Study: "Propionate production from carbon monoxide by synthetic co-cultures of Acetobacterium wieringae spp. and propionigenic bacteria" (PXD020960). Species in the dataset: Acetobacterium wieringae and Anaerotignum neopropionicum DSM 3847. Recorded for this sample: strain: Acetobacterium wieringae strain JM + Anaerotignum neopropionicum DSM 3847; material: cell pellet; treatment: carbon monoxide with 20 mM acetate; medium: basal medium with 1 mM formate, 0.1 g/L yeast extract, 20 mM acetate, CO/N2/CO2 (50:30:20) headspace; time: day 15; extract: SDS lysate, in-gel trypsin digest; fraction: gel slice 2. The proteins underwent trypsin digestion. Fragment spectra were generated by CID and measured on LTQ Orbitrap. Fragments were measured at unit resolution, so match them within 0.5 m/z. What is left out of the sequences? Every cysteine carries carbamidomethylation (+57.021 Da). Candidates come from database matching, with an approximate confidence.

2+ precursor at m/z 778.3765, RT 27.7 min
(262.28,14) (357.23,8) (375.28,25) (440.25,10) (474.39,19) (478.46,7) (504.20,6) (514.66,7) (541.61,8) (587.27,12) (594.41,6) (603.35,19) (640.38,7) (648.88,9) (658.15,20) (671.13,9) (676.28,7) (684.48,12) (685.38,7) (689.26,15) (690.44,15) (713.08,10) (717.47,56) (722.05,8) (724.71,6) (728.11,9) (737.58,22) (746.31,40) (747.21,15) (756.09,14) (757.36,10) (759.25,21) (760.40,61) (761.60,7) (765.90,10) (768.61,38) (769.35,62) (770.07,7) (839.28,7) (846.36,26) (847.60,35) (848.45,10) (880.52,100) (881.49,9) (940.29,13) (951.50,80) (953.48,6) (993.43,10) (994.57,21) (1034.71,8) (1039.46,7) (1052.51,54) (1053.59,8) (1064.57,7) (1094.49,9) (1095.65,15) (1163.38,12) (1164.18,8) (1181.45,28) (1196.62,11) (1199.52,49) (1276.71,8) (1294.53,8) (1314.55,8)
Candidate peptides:
- LGADM[+15.9949]TAYNEVLSR, probability 0.99
Intensity explained: 57%; Protein: Ig domain-containing protein (FXB42_07885, A0A5D0WN88); Organism: Acetobacterium wieringae
Fragment annotation:
262.28  y2+
375.28  y3+
474.39  y4+
603.35  y5+
717.47  y6+
880.52  y7+
951.50  y8+
1052.51  y9+
1199.52  y10+
1314.55  y11+
722.05  y13++
357.23  b4+
504.20  b5+
676.28  b7+
839.28  b8+
953.48  b9+
1181.45  b11+
1294.53  b12+
1034.71  y9-H2O+
684.48  y12-H2O++
713.08  y13-H2O++
587.27  b6-H2O+
1064.57  b10-H2O+
1163.38  b11-H2O+
1276.71  b12-H2O+
658.15  y11++ or b7-H2O+
769.35  prec-H2O++
881.49  y7+ isotope
1053.59  y9+ isotope
1164.18  b11-H2O+ isotope